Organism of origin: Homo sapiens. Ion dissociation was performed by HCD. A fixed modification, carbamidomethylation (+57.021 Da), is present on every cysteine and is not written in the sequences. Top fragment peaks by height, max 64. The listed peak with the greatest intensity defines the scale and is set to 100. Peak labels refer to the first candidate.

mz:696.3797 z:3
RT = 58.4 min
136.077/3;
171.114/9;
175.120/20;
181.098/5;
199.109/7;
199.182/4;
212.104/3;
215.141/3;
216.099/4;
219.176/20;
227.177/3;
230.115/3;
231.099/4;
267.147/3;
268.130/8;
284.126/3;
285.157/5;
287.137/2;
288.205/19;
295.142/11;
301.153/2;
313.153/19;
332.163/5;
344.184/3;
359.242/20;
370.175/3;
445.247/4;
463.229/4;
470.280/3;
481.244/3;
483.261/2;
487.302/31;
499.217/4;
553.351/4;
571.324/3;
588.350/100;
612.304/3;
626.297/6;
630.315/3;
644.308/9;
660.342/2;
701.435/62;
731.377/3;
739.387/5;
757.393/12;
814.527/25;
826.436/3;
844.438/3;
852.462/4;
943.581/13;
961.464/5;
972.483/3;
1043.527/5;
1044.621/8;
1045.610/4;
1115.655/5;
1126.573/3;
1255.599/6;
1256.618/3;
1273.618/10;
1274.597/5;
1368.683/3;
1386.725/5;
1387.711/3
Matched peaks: 175.120 = y_1 +R; 288.205 = y_2 +L; 359.242 = y_3 +A; 487.302 = y_4 +Q; 588.350 = y_5 +T; 701.435 = y_6 +I; 814.527 = y_7 +L; 1044.621 = y_9 +TE; 1115.655 = y_10 +A; 212.104 = b_3 +GGP; 313.153 = b_4 +T; 481.244 = b_6 +PA; 644.308 = b_7 +Y; 757.393 = b_8 +L; 972.483 = b_10 +SQ; 1043.527 = b_11 +A; 1273.618 = b_13 +TE; 470.280 = y_4-NH3; 571.324 = y_5-NH3; 295.142 = b_4-H2O; 463.229 = b_6-H2O; 626.297 = b_7-H2O; 739.387 = b_8-H2O; 1255.599 = b_13-H2O; 1368.683 = b_14-H2O; 285.157 = a_4; 171.114 = int. PT-CO; 181.098 = int. PT-H2O; 199.109 = int. PT; 199.182 = int. LI-CO; 215.141 = int. IT; 216.099 = int. SQ; 227.177 = int. LI; 230.115 = int. TQ; 231.099 = int. TE; 287.137 = int. SQA; 301.153 = int. QAT; 332.163 = int. PAY; 344.184 = int. TEL; 445.247 = int. PAYL; 660.342 = int. PAYLSQ; 136.077 = imm Y
Likeliest peptide: GGPTPAYLSQATELITQALR
Reliability: very strong, 99%
Could also be: none in contention
PTMs: none | Formula: C92H151N25O30 | Calculated monoisotopic mass: 2086.1059 Da | Explained intensity: 82% | From protein: Sorting nexin-15 (SNX15, Q9NRS6) | Residues: 262-281 | Taxon: Homo sapiens | Neutral mass: 2086.117 Da | Residues the ladder does not order: G1-P3, P5-A6, S9-Q10, T12-E13